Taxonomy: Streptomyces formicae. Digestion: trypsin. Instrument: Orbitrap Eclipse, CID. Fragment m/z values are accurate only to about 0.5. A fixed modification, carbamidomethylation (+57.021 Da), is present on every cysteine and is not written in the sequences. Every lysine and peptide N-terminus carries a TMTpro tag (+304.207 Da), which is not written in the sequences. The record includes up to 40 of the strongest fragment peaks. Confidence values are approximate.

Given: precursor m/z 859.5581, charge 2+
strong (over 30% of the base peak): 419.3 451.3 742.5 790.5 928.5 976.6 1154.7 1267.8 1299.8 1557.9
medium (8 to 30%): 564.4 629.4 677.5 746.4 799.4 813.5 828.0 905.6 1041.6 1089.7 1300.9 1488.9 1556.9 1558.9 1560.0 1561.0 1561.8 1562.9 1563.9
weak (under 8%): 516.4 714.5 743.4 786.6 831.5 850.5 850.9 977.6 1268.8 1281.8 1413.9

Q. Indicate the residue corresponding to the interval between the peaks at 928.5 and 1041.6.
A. The observed gap, 113.1, agrees with the residue mass of leucine or isoleucine (L/I), 113.1.

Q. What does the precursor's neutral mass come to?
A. By the relation M = (m/z − 1.00728) × 2, M is 1717.102 Da.

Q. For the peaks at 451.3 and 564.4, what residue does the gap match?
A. Gap: 113.1 | Match: leucine or isoleucine (L/I) | Residue mass: 113.1

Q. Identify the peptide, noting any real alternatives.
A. NPLIADLLLK
Estimated probability: 0.99

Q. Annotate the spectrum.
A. 451.3 [y1], 564.4 [y2], 677.5 [y3], 790.5 [y4], 905.6 [y5], 976.6 [y6], 1089.7 [y7], 1299.8 [y9], 419.3 [b1], 516.4 [b2], 629.4 [b3], 742.5 [b4], 813.5 [b5], 928.5 [b6], 1041.6 [b7], 1154.7 [b8], 1267.8 [b9], 1281.8 [y9-18], 714.5 [a4], 850.5 [precursor-18^2], 743.4 [b4+i], 977.6 [y6+i], 1268.8 [b9+i], 1300.9 [y9+i]

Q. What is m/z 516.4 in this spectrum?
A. m/z 516.4: b2, the first 2 residues (NP), charge 1+.

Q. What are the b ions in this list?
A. b1, b2, b3, b4, b5, b6, b7, b8 and b9.